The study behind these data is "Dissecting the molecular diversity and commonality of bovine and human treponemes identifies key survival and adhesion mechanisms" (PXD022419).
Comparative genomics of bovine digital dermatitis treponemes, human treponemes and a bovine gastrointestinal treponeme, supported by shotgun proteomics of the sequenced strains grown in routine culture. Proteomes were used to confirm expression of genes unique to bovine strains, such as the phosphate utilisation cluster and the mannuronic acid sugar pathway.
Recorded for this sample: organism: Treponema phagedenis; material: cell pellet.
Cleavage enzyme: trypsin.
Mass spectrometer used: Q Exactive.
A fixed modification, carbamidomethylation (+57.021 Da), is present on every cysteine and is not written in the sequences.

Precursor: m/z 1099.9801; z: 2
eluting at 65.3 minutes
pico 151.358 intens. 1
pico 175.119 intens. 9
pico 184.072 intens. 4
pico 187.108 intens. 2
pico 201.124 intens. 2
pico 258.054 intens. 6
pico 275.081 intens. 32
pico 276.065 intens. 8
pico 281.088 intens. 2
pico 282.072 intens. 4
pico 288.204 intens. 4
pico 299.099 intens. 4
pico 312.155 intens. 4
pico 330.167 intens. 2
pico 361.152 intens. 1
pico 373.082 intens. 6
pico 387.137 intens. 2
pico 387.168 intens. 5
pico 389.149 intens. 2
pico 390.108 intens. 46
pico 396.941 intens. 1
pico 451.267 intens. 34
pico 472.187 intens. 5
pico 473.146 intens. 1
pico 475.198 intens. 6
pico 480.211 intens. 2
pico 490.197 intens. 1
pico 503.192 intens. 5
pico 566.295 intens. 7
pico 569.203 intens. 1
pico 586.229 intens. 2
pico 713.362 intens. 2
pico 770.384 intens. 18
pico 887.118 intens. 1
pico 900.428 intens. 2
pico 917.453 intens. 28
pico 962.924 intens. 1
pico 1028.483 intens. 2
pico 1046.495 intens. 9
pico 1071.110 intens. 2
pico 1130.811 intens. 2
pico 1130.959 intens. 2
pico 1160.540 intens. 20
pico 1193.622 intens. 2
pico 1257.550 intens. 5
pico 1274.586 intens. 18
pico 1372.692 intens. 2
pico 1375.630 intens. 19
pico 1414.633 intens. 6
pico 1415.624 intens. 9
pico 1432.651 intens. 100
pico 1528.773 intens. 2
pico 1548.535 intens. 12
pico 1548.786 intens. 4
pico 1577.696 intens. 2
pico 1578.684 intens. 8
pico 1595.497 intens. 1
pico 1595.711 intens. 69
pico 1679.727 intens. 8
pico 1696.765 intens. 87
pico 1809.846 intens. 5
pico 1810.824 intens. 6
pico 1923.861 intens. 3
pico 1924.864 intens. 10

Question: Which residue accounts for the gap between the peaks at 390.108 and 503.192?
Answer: The separation is 113.084, consistent with leucine or isoleucine (L/I) at residue mass 113.084.

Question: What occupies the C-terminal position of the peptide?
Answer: Arginine, written R.

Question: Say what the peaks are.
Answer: [(175.119, "y1"), (258.054, "b2-NH3"), (275.081, "b2"), (276.065, "int. CD"), (288.204, "y2"), (312.155, "int. DIT-H2O"), (330.167, "int. DIT"), (373.082, "b3-NH3"), (389.149, "int. CDI"), (390.108, "b3"), (451.267, "y3"), (475.198, "a4"), (490.197, "int. CDIT"), (503.192, "b4"), (566.295, "y4"), (586.229, "b5-H2O"), (713.362, "y5"), (770.384, "y6"), (900.428, "y7-NH3"), (917.453, "y7"), (1028.483, "y8-H2O"), (1046.495, "y8"), (1160.540, "y9"), (1257.550, "y10-NH3"), (1274.586, "y10"), (1375.630, "y11"), (1414.633, "y12-H2O"), (1415.624, "y12-NH3"), (1432.651, "y12"), (1577.696, "y13-H2O"), (1578.684, "y13-NH3"), (1595.711, "y13"), (1679.727, "y14-NH3"), (1696.765, "y14"), (1809.846, "y15"), (1924.864, "y16")]

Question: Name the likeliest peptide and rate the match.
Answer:
- NCDITYGTNNEFGFDYLR (99%)

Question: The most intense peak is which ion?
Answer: Identity of m/z 1432.651: y12 - the last 12 residues (GTNNEFGFDYLR), charge 1+.

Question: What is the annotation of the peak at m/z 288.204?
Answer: The peak at m/z 288.204 is the ion y2, which here means the last 2 residues (LR), charge 1+.

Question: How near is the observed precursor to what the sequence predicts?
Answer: Referenced to the computed m/z of 1099.9760, the error is +3.7 ppm.

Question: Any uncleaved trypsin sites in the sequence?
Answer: Zero missed sites.